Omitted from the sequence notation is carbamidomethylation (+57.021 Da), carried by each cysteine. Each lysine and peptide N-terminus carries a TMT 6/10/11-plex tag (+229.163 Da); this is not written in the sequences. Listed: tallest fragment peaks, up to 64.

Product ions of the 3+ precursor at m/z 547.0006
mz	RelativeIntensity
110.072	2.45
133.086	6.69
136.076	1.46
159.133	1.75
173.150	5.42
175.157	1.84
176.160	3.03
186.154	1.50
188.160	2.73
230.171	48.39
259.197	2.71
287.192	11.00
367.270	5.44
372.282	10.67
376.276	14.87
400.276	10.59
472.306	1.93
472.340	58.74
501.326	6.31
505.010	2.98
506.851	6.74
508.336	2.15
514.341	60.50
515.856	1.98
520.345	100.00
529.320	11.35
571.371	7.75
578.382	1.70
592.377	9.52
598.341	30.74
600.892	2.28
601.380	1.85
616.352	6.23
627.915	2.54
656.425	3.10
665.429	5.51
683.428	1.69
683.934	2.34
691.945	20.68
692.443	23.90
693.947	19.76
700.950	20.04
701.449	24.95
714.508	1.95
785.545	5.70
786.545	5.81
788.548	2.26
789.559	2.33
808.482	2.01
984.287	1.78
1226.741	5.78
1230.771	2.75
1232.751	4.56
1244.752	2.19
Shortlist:
1. GLES[Phospho]PLKK | 99%
PTMs: phosphorylation on S4
Elemental formula: C63[13C]12H131N13[15N]3O21P
Theoretical neutral mass: 1637.9726 Da
Precursor error: +4.5 ppm
Matched intensity: 48%
Bond coverage: 6 of 7
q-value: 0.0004
Species: Mus musculus
Neutral mass: 1637.980 Da
Stretches of unproven order: P5-L6
Labelled peaks: 376.276 [y1], 367.270 [y2²⁺], 472.340 [y4²⁺], 287.192 [b1], 400.276 [b2], 529.320 [b3], 506.851 [y5-H3PO4²⁺], 571.371 [y6-H3PO4²⁺], 627.915 [y7-H3PO4²⁺], 598.341 [b4-H3PO4], 808.482 [b6-H3PO4], 259.197 [a1], 372.282 [a2], 501.326 [a3], 514.341 [precursor-H3PO4³⁺], 230.171 [whole tag]

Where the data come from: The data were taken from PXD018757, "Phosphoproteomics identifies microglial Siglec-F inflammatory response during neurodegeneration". Source species: Mus musculus. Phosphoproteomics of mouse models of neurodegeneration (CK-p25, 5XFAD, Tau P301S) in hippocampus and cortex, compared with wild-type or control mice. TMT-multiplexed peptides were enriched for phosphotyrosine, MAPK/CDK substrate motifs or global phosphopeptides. Sample conditions: method: TMT labelled, phosphopeptide enrichment, LC-MS/MS. Protease used: trypsin. Fragmentation technique: HCD.